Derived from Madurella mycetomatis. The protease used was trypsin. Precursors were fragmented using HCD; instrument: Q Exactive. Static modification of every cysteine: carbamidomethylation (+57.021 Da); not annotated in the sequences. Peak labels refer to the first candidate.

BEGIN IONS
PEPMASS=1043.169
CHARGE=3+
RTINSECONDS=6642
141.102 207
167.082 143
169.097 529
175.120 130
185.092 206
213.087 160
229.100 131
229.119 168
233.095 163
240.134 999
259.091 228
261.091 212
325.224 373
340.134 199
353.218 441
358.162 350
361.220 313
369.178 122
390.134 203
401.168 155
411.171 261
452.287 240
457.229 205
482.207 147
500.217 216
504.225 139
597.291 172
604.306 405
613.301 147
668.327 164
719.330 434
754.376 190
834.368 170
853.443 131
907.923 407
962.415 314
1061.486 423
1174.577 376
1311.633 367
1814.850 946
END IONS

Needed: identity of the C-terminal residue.
It is arginine (R).

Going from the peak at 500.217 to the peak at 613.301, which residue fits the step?
The gap equals 113.084 and corresponds to leucine or isoleucine (L/I), which has a residue mass of 113.084.

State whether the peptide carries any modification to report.
Nope.

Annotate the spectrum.
- 175.12: y1
- 361.22: y3
- 604.31: y5
- 719.33: y6
- 834.37: y7
- 962.42: y8
- 1061.49: y9
- 1174.58: y10
- 1311.63: y11
- 1814.85: y15
- 907.92: y15++
- 261.09: b2
- 500.22: b5
- 613.30: b6
- 340.13: b3-H2O
- 411.17: b4-H2O
- 482.21: b5-H2O
- 233.10: a2
- 141.10: internal PA-CO
- 169.10: internal PA
- 229.10: internal MP
- 229.12: internal VE
- 240.13: internal PAA
- 259.09: internal EE
- 353.22: internal PAAI
- 358.16: internal VEE
- 390.13: internal EEM
- 452.29: internal PAAIV
- 457.23: internal VVEE
- 504.23: internal PMFQ
- 754.38: internal PMFQHL

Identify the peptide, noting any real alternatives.
EMPAAIVVEEMIPMFQHLVQDDQDSVR, 99%

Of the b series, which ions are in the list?
b2, b5 and b6.